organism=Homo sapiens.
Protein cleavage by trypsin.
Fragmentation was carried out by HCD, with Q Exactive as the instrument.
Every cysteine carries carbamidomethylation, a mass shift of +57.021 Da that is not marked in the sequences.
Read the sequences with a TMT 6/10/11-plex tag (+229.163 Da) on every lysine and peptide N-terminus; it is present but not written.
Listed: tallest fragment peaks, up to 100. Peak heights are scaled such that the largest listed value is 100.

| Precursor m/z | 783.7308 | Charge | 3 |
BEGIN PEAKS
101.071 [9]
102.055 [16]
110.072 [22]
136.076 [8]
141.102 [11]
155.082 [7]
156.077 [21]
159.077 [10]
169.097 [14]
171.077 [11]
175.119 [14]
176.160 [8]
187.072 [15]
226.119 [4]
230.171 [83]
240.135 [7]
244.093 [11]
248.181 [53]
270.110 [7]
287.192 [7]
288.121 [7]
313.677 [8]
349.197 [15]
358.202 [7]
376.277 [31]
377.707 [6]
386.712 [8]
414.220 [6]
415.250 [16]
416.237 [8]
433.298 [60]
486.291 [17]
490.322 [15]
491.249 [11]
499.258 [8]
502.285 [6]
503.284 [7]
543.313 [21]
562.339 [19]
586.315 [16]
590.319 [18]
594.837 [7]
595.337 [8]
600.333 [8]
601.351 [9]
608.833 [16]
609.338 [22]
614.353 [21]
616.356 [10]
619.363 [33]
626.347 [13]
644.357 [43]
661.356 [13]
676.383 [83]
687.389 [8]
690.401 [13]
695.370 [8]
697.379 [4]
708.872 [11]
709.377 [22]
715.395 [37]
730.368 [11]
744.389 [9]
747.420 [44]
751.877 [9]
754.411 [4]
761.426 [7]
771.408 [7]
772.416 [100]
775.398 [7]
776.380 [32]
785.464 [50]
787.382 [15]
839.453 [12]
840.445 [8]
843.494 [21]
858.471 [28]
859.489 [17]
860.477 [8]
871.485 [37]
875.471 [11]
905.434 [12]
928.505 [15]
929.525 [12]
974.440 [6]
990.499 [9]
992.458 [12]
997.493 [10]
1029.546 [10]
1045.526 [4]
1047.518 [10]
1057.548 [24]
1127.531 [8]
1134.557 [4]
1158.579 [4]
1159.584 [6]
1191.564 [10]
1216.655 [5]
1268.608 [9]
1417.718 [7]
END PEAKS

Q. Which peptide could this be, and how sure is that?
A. GGAAGTAGVGETGSGDQAGGEGK (confidence 99%)

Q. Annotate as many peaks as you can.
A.
b8	772.416
y5	676.383
intact tag	230.171
y2	433.298
y6	747.420
b6	644.357
b9	871.485
b7	715.395
y4	619.363
y1	376.277
b11	1057.548
b5	543.313
a9	843.494
y3	562.339
b4	486.291
imm. E	102.055
b3	415.250
b10	928.505
int. GE	187.072
b6-H2O	626.347
y7	875.471
int. DQ	244.093
a11	1029.546
int. GT	159.077
y9	1047.518
y4-H2O	601.351
imm. Q	101.071
y8	990.499
b1	287.192
int. GET-H2O	270.110
int. GET	288.121
y10	1134.557
b8-H2O	754.411
b7-H2O	697.379

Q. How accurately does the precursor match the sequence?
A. Taking 783.7276 as the calculated m/z, the error equals +4.1 ppm.

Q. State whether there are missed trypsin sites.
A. Zero.

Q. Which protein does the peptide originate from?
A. Myozenin-1 (MYOZ1, Q9NP98), residues 154 to 176.